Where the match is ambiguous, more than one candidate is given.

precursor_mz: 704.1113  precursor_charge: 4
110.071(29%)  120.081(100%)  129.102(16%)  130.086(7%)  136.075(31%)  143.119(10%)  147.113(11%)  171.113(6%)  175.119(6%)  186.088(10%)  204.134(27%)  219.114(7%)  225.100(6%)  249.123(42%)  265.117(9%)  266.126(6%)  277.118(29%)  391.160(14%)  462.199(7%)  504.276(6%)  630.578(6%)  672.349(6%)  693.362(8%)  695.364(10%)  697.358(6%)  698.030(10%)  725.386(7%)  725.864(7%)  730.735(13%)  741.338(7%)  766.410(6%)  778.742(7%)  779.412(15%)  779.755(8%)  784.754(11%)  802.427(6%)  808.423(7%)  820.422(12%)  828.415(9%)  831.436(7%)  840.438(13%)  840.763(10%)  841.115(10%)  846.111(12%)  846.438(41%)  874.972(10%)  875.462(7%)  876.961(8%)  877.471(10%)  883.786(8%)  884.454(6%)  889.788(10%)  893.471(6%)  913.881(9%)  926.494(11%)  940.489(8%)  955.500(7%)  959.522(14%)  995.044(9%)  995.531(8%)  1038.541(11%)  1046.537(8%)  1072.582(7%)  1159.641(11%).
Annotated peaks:
- y1, 147.11
- y2, 204.13
- y8, 846.44
- y9, 959.52
- y11, 1159.64
- y15^2, 820.42
- y16^2, 876.96
- y17^2, 926.49
- y19^2, 1046.54
- y19^3, 698.03
- y21^3, 784.75
- y22^3, 808.42
- b2, 277.12
- b3, 391.16
- b4, 462.20
- b24^3, 889.79
- y1-H2O, 129.10
- y1-NH3, 130.09
- a2, 249.12
- int LG-CO, 143.12
- int LG, 171.11
- int NA, 186.09
- H immonium, 110.07
- F immonium, 120.08
Suggested sequence: FENAFLSH[Oxidation]VISQHQSLLGNIRSDGK 0.65
Precursor neutral mass: 2812.416 Da

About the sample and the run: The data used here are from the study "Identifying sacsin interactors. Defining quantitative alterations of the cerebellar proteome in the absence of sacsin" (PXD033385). Organisms in this study: Homo sapiens and Mus musculus. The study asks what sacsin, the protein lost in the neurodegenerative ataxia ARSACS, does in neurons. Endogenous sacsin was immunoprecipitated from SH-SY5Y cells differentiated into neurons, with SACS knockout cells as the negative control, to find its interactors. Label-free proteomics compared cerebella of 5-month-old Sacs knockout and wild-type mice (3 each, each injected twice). Sample conditions: strain: C57BL/6; material: cerebellum; genotype: wild type; extract: whole tissue lysate (8 M urea); method: Orbitrap Exploris 480. The proteins were cleaved with trypsin. Which fragmentation method? HCD.